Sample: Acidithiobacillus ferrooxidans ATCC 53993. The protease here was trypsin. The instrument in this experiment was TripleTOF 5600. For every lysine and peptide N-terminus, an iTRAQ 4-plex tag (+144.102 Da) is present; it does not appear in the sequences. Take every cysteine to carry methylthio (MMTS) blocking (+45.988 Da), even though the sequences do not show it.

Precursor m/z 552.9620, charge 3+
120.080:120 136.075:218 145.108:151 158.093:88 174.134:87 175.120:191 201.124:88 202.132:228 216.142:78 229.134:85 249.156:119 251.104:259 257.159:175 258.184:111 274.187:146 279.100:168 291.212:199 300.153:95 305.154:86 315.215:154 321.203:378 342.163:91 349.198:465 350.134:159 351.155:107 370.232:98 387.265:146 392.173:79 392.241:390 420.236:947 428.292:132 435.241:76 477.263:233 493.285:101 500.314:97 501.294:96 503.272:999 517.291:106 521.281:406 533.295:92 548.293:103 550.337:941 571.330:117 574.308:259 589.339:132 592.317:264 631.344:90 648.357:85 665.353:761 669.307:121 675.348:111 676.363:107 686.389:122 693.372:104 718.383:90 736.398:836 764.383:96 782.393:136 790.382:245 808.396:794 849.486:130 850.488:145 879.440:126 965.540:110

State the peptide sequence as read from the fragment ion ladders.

The precursor ion (m/z 552.9620, charge 3+) has a neutral mass of 1655.864 Da.

y series, reading in from the C-terminus, initial value water plus a proton (19.018):
y1 175.120: +156.102 = R
y2 274.187: +99.067 = V
y3 387.265: +113.078 = L/I
y4 550.337: +163.072 = Y
y5 665.353: +115.016 = D
y6 736.398: +71.045 = A
y7 849.486: +113.088 = L/I
Taking the last y ion from MH+ leaves 807.39 = an unresolved gap

b fragments, read from the N-terminus, starting with one proton (1.007):
b1 202.132: +201.125 = G with the terminal +144.10
b2 349.198: +147.066 = F
b3 420.236: +71.038 = A
b4 521.281: +101.045 = T
b5 592.317: +71.036 = A
b6 693.372: +101.055 = T
b7 808.396: +115.024 = D

Matched peptide: GFATATDLADYLVR. Calculated mass: 1655.864 Da. The ladders do not distinguish L from I.

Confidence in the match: high
Fragment annotation:
| m/z | ion |
|---|---|
| 175.120 | y1 +R |
| 274.187 | y2 +V |
| 387.265 | y3 +L |
| 550.337 | y4 +Y |
| 665.353 | y5 +D |
| 736.398 | y6 +A |
| 849.486 | y7 +L |
| 202.132 | b1 +G |
| 349.198 | b2 +F |
| 420.236 | b3 +A |
| 521.281 | b4 +T |
| 592.317 | b5 +A |
| 693.372 | b6 +T |
| 808.396 | b7 +D |
| 158.093 | y1-NH3 |
| 257.159 | y2-NH3 |
| 718.383 | y6-H2O |
| 503.272 | b4-H2O |
| 574.308 | b5-H2O |
| 675.348 | b6-H2O |
| 790.382 | b7-H2O |
| 174.134 | a1 |
| 321.203 | a2 |
| 392.241 | a3 |
| 493.285 | a4 |
| 251.104 | int(DY-CO) |
| 279.100 | int(DY) |
| 300.153 | int(DLA) |
| 350.134 | int(ADY) |
| 120.080 | F immonium |
| 136.075 | Y immonium |
| 145.108 | cleaved tag |